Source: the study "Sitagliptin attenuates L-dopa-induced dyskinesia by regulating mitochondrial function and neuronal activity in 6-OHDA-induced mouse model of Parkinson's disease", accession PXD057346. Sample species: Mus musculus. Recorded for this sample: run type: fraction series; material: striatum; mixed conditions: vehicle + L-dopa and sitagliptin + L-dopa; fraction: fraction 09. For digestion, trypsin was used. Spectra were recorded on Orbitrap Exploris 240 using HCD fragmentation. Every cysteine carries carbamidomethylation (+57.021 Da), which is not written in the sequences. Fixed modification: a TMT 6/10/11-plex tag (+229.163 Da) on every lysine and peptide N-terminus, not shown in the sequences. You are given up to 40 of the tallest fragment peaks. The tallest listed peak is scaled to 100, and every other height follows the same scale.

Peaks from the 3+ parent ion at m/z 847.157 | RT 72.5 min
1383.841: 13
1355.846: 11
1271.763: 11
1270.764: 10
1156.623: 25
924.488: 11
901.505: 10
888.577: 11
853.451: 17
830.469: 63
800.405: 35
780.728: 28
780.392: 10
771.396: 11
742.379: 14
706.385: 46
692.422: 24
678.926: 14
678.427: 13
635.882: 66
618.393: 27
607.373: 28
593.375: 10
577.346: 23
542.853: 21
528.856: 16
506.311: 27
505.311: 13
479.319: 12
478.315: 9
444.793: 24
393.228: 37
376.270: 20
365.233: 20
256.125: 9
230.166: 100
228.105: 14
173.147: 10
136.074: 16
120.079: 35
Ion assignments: 230.17 is tag ion; 635.88 is b8++; 830.47 is y5; 607.37 is b7++; 618.39 is y3; 1156.62 is y9; 692.42 is b9++; 444.79 is b4++; 542.85 is b6++; 376.27 is y1; 505.31 is y2; 1383.84 is b9; 1271.76 is b8 isotope; 1355.85 is a9; 888.58 is b4; 1270.76 is b8; 901.51 is y6; 256.13 is internal PGT
Proposed peptides:
* LKTSPVEGLPGTAPDLEK - 99%
Intensity explained: 53%; Cleavages seen: 10 of 17; Protein's organism: Mus musculus; Precursor neutral mass: 2538.449 Da; Order not fixed by the main ion series: L1-S4, P5-V6, P10-T12, P14-D15